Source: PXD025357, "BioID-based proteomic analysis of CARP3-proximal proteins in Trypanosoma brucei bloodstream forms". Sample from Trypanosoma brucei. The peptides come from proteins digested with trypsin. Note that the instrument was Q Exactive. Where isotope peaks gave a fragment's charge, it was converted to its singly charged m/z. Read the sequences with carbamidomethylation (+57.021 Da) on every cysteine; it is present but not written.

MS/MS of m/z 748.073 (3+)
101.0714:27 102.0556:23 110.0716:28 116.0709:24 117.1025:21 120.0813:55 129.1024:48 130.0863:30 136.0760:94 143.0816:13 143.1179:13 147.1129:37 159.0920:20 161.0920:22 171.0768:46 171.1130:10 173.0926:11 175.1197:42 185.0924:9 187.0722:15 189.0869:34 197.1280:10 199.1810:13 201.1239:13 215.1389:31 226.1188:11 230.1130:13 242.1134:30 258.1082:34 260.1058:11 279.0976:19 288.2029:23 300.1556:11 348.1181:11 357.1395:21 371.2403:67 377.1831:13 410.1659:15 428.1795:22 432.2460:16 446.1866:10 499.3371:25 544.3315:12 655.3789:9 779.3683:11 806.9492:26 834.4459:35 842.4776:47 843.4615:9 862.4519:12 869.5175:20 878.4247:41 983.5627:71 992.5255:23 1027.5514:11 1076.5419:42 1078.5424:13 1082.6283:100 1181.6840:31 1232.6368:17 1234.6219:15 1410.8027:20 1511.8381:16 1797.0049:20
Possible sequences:
- STADALATTTQVVNGELAKPVR - high
Modifications: none; Calculated mass: 2241.1965 Da; Share of listed intensity explained: 51%; Bonds covered: 14 of 21; Taxon: Trypanosoma brucei; Neutral mass: 2241.197 Da; Stretches of unproven order: S1-T2, A3-A5, G15-A18, P20-V21
Marked peaks: 101.0714 imm(Q), 102.0556 imm(E), 161.0920 a2, 171.0768 b2-H2O, 173.0926 int(TA), 175.1197 y1, 187.0722 int(AD), 189.0869 b2, 197.1280 int(PV), 230.1130 int(TQ), 242.1134 b3-H2O, 258.1082 int(ADA), 300.1556 int(DAL), 357.1395 b4-H2O, 371.2403 y3, 428.1795 b5-H2O, 446.1866 b5, 499.3371 y4, 655.3789 y12(2+), 806.9492 y15(2+), 842.4776 y16(2+), 869.5175 y8, 983.5627 y9, 1027.5514 y20(2+), 1082.6283 y10, 1181.6840 y11, 1410.8027 y13, 1511.8381 y14, 1797.0049 y17